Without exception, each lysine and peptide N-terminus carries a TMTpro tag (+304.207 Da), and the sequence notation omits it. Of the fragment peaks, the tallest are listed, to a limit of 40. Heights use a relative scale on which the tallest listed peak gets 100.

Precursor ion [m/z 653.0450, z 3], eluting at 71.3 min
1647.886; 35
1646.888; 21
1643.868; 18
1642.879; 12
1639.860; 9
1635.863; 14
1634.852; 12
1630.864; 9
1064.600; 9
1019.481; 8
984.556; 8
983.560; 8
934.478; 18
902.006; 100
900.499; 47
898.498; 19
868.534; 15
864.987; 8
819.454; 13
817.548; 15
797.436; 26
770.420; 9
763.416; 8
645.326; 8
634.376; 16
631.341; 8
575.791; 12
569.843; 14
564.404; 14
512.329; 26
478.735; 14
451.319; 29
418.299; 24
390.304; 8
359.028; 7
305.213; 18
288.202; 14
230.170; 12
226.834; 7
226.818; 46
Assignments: nothing assigned
Possible identities: not identified
Measured neutral mass: 1956.113 Da

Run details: The proteins had been digested by trypsin. Tandem mass spectra were obtained on Orbitrap Fusion Lumos.